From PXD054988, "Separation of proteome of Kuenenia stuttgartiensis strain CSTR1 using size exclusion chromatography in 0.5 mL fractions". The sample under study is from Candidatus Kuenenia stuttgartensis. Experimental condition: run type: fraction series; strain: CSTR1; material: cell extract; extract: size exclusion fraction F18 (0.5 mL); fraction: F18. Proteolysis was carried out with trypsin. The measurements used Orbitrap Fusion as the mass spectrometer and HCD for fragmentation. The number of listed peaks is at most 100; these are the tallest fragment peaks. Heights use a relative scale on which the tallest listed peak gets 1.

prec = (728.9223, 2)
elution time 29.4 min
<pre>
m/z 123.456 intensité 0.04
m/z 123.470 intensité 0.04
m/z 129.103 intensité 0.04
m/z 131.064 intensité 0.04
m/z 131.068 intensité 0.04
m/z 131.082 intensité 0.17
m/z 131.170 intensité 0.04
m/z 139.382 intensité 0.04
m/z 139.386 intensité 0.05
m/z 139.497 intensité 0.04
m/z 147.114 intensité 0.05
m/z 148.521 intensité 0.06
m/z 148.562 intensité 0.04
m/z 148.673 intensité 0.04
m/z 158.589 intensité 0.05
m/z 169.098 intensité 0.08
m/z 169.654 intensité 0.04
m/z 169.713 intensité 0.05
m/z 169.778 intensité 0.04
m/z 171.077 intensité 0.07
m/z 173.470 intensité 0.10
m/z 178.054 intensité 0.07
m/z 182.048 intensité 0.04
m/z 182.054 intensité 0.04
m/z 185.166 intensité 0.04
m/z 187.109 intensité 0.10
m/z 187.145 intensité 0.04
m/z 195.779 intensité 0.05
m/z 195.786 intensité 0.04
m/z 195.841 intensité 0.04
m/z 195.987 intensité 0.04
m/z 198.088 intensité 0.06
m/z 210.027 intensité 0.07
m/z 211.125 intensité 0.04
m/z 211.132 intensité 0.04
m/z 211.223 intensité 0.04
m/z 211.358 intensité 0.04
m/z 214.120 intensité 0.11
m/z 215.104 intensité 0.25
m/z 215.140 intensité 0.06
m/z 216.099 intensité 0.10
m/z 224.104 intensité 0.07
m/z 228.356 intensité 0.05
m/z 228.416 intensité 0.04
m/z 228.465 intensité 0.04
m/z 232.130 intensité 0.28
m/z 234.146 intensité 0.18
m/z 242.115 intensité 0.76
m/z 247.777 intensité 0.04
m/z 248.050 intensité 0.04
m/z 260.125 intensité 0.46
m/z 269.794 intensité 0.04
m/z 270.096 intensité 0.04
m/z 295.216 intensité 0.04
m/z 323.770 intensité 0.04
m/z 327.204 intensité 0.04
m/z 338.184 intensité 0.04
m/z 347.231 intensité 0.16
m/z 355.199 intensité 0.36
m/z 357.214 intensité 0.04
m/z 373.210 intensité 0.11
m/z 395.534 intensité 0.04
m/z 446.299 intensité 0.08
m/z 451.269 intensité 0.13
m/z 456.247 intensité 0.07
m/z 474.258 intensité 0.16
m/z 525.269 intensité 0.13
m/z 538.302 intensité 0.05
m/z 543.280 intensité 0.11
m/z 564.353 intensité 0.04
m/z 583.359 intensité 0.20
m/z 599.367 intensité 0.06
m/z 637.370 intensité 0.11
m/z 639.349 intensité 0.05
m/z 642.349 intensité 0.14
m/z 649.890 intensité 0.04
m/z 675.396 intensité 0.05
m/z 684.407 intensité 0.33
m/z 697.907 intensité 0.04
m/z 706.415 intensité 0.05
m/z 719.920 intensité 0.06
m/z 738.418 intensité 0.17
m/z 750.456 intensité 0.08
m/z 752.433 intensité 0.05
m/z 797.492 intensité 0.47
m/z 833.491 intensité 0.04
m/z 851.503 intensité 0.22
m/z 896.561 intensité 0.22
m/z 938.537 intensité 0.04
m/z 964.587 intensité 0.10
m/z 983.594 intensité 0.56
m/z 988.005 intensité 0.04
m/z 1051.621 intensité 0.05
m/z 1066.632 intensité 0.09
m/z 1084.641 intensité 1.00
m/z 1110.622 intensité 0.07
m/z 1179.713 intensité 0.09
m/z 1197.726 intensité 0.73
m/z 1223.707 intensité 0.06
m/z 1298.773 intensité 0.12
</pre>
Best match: (+57.02)-TTLTSVITHVLSK (prob. 80%) / anything else (prob. 20%)
Precursor neutral mass: 1455.830 Da
Explained peaks: 129.103 [y1-18] | 131.082 [a1] | 147.114 [y1] | 169.098 [SV-18 internal] | 187.109 [SV internal] | 187.145 [TL-28 internal] | 215.140 [TL internal] | 232.130 [a2] | 234.146 [y2] | 242.115 [b2-18] | 260.125 [b2] | 338.184 [THV internal] | 347.231 [y3] | 355.199 [b3-18] | 373.210 [b3] | 446.299 [y4] | 451.269 [VITH internal] | 456.247 [b4-18] | 474.258 [b4] | 543.280 [b5-18] | 583.359 [y5] | 599.367 [y11^2+] | 642.349 [b6-18] | 649.890 [y12^2+] | 684.407 [y6] | 719.920 [prec-18^2+] | 797.492 [y7] | 896.561 [y8] | 983.594 [y9] | 1066.632 [y10-18] | 1084.641 [y10] | 1110.622 [b10] | 1179.713 [y11-18] | 1197.726 [y11] | 1223.707 [b11] | 1298.773 [y12]